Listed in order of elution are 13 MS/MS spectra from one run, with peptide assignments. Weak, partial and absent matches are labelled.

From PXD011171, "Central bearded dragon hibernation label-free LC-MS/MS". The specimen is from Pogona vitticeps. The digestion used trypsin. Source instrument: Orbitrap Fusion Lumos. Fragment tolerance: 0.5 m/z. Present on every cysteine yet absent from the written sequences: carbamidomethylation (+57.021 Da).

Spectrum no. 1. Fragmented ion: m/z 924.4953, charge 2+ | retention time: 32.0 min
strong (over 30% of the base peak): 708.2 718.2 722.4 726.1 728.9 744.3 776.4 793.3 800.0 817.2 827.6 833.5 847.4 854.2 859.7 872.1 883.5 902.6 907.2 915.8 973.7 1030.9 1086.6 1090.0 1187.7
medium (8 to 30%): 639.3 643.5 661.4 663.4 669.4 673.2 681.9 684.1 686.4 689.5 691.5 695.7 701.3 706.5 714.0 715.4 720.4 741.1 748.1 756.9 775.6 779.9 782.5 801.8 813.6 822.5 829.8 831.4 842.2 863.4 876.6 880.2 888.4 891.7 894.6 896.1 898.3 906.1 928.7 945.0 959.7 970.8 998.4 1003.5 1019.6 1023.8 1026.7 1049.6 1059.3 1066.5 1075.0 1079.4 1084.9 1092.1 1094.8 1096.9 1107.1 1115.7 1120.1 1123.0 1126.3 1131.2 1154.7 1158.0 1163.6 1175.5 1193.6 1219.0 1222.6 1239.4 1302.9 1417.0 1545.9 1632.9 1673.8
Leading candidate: no confident match

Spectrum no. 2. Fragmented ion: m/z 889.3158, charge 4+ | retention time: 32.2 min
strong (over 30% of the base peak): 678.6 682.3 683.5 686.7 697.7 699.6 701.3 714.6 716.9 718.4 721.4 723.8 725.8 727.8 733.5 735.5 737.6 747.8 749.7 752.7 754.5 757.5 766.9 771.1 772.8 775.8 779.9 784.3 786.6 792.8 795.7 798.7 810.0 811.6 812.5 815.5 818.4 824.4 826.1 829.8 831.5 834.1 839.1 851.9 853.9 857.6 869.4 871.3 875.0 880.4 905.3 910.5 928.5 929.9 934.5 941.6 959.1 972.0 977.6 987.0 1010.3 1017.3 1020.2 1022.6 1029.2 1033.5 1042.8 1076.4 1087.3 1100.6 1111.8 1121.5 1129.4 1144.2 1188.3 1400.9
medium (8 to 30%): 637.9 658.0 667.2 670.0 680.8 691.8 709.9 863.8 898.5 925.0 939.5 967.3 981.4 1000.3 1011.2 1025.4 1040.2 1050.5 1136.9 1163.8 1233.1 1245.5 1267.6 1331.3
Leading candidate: CDNDNDCGDNSDEAGCSHSCSSNQFKCNSGR
Certainty: strong
Modified residues: only the fixed ones
Precursor mass error: +0.8 ppm
Share of listed intensity explained: 7%
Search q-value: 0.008
Source protein: Prolow-density lipoprotein receptor-related protein 1 isoform X1 (LRP1, A0A6J0SDP0)
Ion assignments: 691.8: b(12)++ | 721.4: y(6) | 987.0: y(17)++ | 1022.6: y(18)++ | 1087.3: y(19)++ | 1188.3: y(21)++ | 1267.6: y(11)-NH3 or b(11) | 1331.3: y(24)++

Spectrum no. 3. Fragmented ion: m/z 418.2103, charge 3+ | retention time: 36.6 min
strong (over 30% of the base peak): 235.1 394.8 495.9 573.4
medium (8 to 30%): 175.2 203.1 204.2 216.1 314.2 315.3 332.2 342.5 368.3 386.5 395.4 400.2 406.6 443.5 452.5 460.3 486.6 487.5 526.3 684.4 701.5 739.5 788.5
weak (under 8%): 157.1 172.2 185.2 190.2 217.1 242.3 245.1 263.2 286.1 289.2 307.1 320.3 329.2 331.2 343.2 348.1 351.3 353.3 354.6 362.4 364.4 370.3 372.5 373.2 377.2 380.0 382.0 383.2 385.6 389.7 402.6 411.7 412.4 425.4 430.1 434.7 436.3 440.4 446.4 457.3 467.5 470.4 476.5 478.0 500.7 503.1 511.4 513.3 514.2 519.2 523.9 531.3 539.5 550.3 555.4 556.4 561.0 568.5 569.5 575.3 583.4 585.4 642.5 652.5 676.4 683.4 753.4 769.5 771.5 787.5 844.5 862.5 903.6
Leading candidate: DFSDSQLKQGK
Certainty: very strong
Modified residues: none
Precursor mass error: -0.4 ppm
Share of listed intensity explained: 49%
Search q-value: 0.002
Source protein: Transgelin (TAGLN, A0ABM5EQP8)
Ion assignments: 204.2: y(2) | 235.1: a(2) | 245.1: b(2)-H2O | 263.2: b(2) | 314.2: y(3)-H2O | 315.3: y(3)-NH3 | 332.2: y(3) | 394.8: y(7)++ | 443.5: y(8)-H2O++ | 452.5: y(8)++ or b(8)-H2O++ | 460.3: y(4) | 495.9: y(9)++ | 573.4: y(5) | 684.4: y(6)-NH3 | 701.5: y(6) | 788.5: y(7)

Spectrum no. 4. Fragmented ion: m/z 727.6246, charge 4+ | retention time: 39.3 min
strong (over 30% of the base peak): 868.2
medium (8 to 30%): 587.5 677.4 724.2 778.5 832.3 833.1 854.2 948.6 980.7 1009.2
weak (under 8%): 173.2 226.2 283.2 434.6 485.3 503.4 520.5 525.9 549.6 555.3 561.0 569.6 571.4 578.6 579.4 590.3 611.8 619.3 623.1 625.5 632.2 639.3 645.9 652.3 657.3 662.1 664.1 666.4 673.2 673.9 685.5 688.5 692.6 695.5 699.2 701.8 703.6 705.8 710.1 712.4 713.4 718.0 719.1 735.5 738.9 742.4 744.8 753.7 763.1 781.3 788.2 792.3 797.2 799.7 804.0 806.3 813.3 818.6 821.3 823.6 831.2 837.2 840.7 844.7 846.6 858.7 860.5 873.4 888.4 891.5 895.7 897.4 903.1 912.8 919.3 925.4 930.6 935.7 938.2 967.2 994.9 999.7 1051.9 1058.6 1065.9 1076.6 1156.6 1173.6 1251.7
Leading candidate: TNRAQPQAPRQQESAAPQGLTSSTLNR
Certainty: very strong
Modified residues: none
Precursor mass error: -0.5 ppm
Share of listed intensity explained: 46%
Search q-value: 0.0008
Source protein: Endothelial cell-selective adhesion molecule (ESAM, A0ABM5EP72)
Ion assignments: 503.4: y(4) | 587.5: y(11)++ | 590.3: y(5) | 677.4: y(6) | 778.5: y(7) | 832.3: b(15)++ | 868.2: b(16)++ | 891.5: y(8) | 948.6: y(9) | 980.7: b(18)++ | 1009.2: b(19)++ | 1076.6: y(10) | 1156.6: y(11)-NH3 | 1173.6: y(11)

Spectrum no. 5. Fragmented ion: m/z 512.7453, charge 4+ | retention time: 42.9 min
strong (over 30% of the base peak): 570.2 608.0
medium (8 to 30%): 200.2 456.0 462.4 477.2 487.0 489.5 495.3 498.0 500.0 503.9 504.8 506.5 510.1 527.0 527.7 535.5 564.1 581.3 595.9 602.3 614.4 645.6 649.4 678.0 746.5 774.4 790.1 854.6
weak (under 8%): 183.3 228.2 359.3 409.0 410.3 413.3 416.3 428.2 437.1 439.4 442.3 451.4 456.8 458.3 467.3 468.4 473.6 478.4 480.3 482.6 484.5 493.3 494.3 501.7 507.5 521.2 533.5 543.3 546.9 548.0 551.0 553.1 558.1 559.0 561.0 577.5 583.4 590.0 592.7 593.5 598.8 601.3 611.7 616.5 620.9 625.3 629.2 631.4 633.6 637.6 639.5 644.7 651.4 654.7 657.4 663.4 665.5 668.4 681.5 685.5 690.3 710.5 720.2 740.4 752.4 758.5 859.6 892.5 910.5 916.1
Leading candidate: NILESHGLDASHCTPSGPR
Certainty: very strong
Modified residues: only the fixed ones
Precursor mass error: -1.0 ppm
Share of listed intensity explained: 38%
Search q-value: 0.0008
Source protein: Dihydrolipoamide acetyltransferase component of pyruvate dehydrogenase complex (PDHX, A0A6J0SUB9)
Ion assignments: 200.2: a(2) | 228.2: b(2) | 416.3: y(4) | 495.3: y(5)-H2O | 498.0: y(14)+++ | 500.0: y(9)++ | 535.5: y(10)++ | 570.2: y(16)+++ | 608.0: y(17)+++ | 614.4: y(6) | 645.6: y(18)+++ | 649.4: y(12)++ | 678.0: y(13)++ | 746.5: y(14)++ | 774.4: y(7) | 790.1: y(15)++ | 854.6: y(16)++

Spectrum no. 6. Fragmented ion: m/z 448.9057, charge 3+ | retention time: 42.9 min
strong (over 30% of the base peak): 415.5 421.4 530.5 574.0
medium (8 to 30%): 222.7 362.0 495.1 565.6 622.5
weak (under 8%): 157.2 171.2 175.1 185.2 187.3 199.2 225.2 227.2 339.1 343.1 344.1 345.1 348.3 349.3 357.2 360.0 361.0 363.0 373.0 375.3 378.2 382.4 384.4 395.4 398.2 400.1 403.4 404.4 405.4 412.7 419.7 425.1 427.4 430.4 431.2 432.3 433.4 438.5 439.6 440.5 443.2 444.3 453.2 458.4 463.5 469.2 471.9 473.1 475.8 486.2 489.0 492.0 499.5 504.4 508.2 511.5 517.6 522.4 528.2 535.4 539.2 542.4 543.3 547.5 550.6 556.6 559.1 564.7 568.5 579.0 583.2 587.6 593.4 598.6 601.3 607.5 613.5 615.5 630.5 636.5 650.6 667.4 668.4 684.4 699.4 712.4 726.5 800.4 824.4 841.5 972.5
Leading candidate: TPSAFPNADLRR
Certainty: very strong
Modified residues: none
Precursor mass error: +0.5 ppm
Share of listed intensity explained: 51%
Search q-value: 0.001
Source protein: Plasminogen (LOC110087374, A0ABM5FZ67)
Ion assignments: 175.1: y(1) | 199.2: b(2) | 222.7: y(3)++ | 357.2: b(4) | 415.5: y(11)+++ | 421.4: y(7)++ | 444.3: y(3) | 495.1: y(8)++ | 504.4: b(5) | 530.5: y(9)++ | 574.0: y(10)++ | 601.3: b(6) | 622.5: y(11)++ | 630.5: y(5) | 841.5: y(7)

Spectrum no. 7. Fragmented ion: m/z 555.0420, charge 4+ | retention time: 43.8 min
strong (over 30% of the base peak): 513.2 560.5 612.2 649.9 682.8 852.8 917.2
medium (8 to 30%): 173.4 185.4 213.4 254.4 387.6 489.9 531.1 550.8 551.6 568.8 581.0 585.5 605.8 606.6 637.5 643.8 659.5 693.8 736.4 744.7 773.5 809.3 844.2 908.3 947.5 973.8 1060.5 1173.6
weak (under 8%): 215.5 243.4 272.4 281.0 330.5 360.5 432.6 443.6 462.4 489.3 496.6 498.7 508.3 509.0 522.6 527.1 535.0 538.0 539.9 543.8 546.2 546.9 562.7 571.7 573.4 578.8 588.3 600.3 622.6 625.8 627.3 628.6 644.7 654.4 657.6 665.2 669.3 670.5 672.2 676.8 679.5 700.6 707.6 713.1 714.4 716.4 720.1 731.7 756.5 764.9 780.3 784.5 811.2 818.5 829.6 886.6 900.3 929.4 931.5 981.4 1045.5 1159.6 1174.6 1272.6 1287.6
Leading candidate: ATVLESEGTRESAINVAEGRK
Certainty: very strong
Modified residues: none
Precursor mass error: -0.4 ppm
Share of listed intensity explained: 39%
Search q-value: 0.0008
Source protein: Stomatin-like protein 2, mitochondrial (STOML2, A0ABM5FUT6)
Ion assignments: 173.4: b(2) | 254.4: b(3)-H2O | 360.5: y(3) | 387.6: y(7)++ | 489.3: y(4) | 550.8: precursor-H2O++++ | 560.5: y(5) | 568.8: y(16)+++ | 659.5: y(6) | 682.8: y(19)+++ | 744.7: y(14)++ | 773.5: y(7) | 809.3: y(15)++ | 829.6: b(16)++ | 852.8: y(16)++ | 886.6: y(8) | 908.3: y(17)-H2O++ | 917.2: y(17)++ | 973.8: y(18)++ | 1173.6: b(11) or y(11)

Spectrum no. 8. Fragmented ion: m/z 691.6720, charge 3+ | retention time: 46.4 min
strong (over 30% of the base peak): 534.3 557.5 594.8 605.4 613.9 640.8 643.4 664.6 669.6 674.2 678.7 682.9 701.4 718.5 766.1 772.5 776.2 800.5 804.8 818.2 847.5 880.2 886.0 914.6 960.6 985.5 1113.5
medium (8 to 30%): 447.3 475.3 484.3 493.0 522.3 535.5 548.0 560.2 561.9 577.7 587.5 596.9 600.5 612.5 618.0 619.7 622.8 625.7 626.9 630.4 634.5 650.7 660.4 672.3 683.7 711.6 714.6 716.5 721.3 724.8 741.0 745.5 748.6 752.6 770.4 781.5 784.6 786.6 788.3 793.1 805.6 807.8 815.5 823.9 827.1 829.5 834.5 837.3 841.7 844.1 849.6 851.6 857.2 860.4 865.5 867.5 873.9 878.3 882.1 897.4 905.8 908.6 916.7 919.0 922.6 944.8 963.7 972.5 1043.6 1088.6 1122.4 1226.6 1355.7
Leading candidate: AHFGTEPSSAQIELASSQGR
Certainty: very strong
Modified residues: none
Precursor mass error: +0.9 ppm
Share of listed intensity explained: 29%
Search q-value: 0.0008
Source protein: Reticulon (RTN4, A0ABM5FDJ8)
Ion assignments: 447.3: y(4) | 534.3: y(5) | 535.5: y(5) isotope | 557.5: b(11)++ | 605.4: y(6) | 613.9: b(12)++ | 643.4: b(6) | 678.7: b(13)++ | 718.5: y(7) | 770.4: b(15)++ | 829.5: y(8)-H2O | 847.5: y(8) | 914.6: b(9) | 960.6: y(9) | 985.5: b(10) | 1088.6: y(10) | 1113.5: b(11) | 1226.6: b(12) | 1355.7: b(13)

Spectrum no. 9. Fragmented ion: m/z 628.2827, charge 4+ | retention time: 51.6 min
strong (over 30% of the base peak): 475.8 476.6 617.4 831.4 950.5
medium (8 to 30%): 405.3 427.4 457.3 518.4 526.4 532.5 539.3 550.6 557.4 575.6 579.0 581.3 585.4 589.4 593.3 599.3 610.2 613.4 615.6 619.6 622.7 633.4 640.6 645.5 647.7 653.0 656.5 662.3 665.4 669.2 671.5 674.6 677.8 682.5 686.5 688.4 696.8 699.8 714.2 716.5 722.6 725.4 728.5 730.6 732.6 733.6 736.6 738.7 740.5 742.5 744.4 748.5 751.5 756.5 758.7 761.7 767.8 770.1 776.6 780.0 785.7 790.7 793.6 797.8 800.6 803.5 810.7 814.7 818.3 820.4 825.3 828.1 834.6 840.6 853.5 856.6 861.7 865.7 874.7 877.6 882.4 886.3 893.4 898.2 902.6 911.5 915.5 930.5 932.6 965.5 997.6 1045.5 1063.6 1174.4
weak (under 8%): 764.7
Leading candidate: RGDQCVDVDECLLPPFCHHR
Certainty: very strong
Modified residues: only the fixed ones
Precursor mass error: -1.3 ppm
Share of listed intensity explained: 27%
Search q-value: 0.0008
Source protein: EGF-containing fibulin-like extracellular matrix protein 1 isoform X1 (EFEMP1, A0ABM5FCV2)
Ion assignments: 457.3: b(4) | 475.8: y(7)++ | 599.3: b(5)-H2O or y(14)+++ | 617.4: b(5) | 756.5: y(5) | 831.4: b(7) | 840.6: y(13)++ | 853.5: y(6) | 930.5: b(8) | 950.5: y(7) | 1045.5: b(9) | 1063.6: y(8) | 1174.4: b(10)

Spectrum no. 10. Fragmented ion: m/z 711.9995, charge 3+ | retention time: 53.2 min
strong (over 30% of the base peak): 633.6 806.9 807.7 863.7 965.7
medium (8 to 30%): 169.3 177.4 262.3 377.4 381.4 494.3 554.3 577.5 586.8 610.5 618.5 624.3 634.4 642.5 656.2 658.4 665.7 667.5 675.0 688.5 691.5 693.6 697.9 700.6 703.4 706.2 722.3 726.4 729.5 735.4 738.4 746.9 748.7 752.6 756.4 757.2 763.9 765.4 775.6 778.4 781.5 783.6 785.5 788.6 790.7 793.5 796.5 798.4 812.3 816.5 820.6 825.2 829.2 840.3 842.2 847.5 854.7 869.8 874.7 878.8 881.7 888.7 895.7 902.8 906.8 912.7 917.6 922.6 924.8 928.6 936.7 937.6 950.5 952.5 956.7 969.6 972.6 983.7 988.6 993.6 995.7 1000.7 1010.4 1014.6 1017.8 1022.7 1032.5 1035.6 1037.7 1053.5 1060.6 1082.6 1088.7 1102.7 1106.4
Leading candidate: GFGFITYCRPEDAKDAMR
Certainty: very strong
Modified residues: only the fixed ones
Precursor mass error: -0.2 ppm
Share of listed intensity explained: 23%
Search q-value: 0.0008
Source protein: Cold-inducible RNA-binding protein-like (LOC110081132, A0A6J0U042)
Ion assignments: 377.4: y(3) | 675.0: y(11)++ | 691.5: y(6) | 722.3: b(12)++ | 756.4: y(12)++ | 806.9: y(13)++ | 863.7: y(14)++ | 965.7: y(16)++ | 1032.5: y(9)

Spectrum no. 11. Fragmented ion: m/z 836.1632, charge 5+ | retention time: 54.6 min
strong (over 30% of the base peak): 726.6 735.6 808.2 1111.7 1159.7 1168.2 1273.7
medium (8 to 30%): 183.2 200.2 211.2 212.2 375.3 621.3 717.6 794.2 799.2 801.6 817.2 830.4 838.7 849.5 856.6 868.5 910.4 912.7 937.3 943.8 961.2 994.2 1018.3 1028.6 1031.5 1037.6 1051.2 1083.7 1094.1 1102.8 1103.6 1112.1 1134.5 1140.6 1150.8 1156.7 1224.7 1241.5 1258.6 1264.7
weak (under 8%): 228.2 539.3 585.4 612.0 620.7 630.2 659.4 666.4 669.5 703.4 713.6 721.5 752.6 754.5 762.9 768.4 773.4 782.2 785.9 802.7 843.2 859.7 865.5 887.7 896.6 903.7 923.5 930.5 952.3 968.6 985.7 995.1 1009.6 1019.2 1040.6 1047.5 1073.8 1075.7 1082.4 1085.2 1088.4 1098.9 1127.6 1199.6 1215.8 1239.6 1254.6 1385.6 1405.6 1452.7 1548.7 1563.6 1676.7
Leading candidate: QVYDSKYCLTPNYPIIGEDEDQYNHSHHNFYNSE
Certainty: very strong
Modified residues: only the fixed ones
Precursor mass error: -1.7 ppm
Share of listed intensity explained: 38%
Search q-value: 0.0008
Source protein: Calponin (CNN1, A0ABM5FQM1)
Ion assignments: 200.2: a(2) | 211.2: b(2)-NH3 | 228.2: b(2) | 659.4: y(5) | 703.4: b(6)-H2O | 721.5: b(6) | 735.6: b(12)++ | 773.4: y(6) | 817.2: b(13)++ or y(20)+++ | 849.5: y(21)+++ | 865.5: b(14)++ | 910.4: y(7) | 1018.3: y(16)++ | 1047.5: y(8) | 1111.7: y(18)++ | 1134.5: y(9) | 1140.6: b(9)-NH3 | 1168.2: y(19)++ | 1224.7: y(20)++ or y(30)+++ | 1241.5: b(10)-NH3 | 1258.6: b(10) | 1385.6: y(11) | 1452.7: b(12)-NH3 | 1548.7: y(12) | 1676.7: y(13)

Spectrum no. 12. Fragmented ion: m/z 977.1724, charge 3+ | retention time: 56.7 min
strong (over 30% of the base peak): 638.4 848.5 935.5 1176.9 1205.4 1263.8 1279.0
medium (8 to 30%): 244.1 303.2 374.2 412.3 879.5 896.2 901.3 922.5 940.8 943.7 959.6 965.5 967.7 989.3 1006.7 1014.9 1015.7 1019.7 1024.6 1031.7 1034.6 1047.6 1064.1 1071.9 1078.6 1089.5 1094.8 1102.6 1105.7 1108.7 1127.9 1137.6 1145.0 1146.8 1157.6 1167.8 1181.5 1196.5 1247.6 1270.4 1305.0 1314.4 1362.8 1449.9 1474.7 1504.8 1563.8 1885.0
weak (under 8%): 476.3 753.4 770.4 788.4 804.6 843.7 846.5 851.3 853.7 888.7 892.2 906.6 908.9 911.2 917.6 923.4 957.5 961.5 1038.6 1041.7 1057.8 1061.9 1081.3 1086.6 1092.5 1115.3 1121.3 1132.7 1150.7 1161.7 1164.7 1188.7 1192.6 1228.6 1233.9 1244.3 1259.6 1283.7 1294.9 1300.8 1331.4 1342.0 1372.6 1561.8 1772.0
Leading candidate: STNAFGPILGSPSHNSVGTAVSPLPEPAPK
Certainty: very strong
Modified residues: none
Precursor mass error: -0.9 ppm
Share of listed intensity explained: 50%
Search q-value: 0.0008
Source protein: Tensin-1 isoform X1 (TNS1, A0A6J0UJ78)
Ion assignments: 244.1: y(2) | 303.2: b(3) | 374.2: b(4) | 412.3: y(4) | 638.4: y(6) | 770.4: b(8)-H2O | 788.4: b(8) | 848.5: y(8) | 851.3: y(17)++ | 917.6: y(9)-H2O | 935.5: y(9) | 1014.9: y(21)++ | 1034.6: y(10) | 1041.7: b(22)++ | 1071.9: y(22)++ | 1105.7: y(11) | 1137.6: b(24)-H2O++ | 1146.8: b(24)++ | 1167.8: y(24)-H2O++ | 1176.9: y(24)++ | 1188.7: y(12)-H2O | 1205.4: y(25)++ | 1259.6: b(26)++ | 1263.8: y(13) | 1279.0: y(26)++ | 1314.4: y(27)++ | 1362.8: y(14) | 1449.9: y(15) | 1563.8: y(16) | 1885.0: y(19)

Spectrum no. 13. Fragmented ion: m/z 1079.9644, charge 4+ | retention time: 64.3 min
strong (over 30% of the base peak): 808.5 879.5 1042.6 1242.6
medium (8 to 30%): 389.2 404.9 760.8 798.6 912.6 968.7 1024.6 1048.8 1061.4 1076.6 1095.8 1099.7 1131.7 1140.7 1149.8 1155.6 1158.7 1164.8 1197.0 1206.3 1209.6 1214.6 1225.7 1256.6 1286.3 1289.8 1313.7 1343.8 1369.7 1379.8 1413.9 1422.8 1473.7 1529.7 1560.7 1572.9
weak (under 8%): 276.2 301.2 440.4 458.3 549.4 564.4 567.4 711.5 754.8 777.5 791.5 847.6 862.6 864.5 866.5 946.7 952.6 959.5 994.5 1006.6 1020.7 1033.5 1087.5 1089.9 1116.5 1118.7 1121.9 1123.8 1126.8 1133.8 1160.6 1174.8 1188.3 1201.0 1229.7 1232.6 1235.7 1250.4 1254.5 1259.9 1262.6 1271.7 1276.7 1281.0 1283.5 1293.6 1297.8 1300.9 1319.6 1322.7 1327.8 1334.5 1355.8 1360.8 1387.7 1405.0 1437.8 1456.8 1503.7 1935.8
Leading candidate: TASFCPISCPANSHYEICTTLCDASCASLYAPFQCTR
Certainty: very strong
Modified residues: only the fixed ones
Precursor mass error: +2.0 ppm
Share of listed intensity explained: 55%
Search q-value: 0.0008
Source protein: IgGFc-binding protein-like (LOC110091486, A0A6J0VEL6)
Ion assignments: 276.2: y(2) | 389.2: b(4)-H2O | 404.9: y(6)++ | 440.4: y(7)++ | 549.4: b(5)-H2O | 564.4: y(4) | 567.4: b(5) | 711.5: y(5) | 777.5: b(7) | 791.5: y(6)-NH3 | 808.5: y(6) | 864.5: b(8) | 879.5: y(7) | 968.7: b(17)++ | 1024.6: b(9) or y(8)-H2O | 1042.6: y(8) | 1048.8: b(18)++ | 1061.4: y(18)++ | 1140.7: b(20)-H2O++ | 1149.8: b(20)++ | 1155.6: y(9) | 1206.3: b(21)++ | 1225.7: y(10)-NH3 | 1242.6: y(10) | 1286.3: b(22)++ | 1313.7: y(11) | 1343.8: b(23)++ | 1413.9: b(25)-H2O++ | 1422.8: b(25)++ | 1473.7: y(12) | 1560.7: y(13) | 1572.9: b(28)-H2O++ | 1935.8: b(17)